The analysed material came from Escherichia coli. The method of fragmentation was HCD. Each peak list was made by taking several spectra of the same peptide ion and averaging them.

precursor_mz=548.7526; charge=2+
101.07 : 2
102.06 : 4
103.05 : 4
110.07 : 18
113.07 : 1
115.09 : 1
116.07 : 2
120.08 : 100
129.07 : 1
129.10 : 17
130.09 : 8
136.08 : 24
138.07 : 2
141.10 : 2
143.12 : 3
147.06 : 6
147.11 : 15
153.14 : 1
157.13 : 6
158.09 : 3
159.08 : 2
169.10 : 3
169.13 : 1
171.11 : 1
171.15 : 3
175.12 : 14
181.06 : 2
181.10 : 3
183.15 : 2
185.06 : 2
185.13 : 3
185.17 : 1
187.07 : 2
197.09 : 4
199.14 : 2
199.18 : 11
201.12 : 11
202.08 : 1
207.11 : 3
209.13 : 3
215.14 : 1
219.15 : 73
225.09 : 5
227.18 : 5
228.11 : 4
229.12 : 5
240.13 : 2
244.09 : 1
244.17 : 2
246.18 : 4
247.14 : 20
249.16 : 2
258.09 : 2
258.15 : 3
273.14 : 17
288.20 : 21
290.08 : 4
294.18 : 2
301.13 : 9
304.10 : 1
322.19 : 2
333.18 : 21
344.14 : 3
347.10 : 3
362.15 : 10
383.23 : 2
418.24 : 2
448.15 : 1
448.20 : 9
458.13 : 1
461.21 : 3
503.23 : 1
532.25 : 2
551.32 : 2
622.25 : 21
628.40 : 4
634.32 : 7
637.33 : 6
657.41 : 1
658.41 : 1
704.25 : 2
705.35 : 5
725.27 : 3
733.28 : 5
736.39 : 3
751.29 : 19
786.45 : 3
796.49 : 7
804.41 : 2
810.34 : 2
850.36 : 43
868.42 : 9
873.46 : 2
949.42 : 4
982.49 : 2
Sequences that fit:
- FVVEC(pam)DGEK (99%)
Monoisotopic mass: 1095.4907 Da; Bond coverage: 7 of 8; Protein's organism: Escherichia coli; Order not shown by the fragments: G7-E8
Fragment annotation: 147.11 [y1 +K], 333.18 [y3 +GE], 448.20 [y4 +D], 622.25 [y5 +C(pam)], 751.29 [y6 +E], 850.36 [y7 +V], 949.42 [y8 +V], 247.14 [b2 +FV], 129.10 [y1-H2O], 130.09 [y1-NH3], 258.15 [y2-H2O], 733.28 [y6-H2O], 219.15 [a2], 159.08 [int. GE-CO], 171.15 [int. VV-CO], 187.07 [int. GE], 199.14 [int. VV], 201.12 [int. VE-CO], 229.12 [int. VE], 290.08 [int. C(pam)D], 304.10 [int. EC(pam)], 347.10 [int. C(pam)DG], 102.06 [imm E], 120.08 [imm F]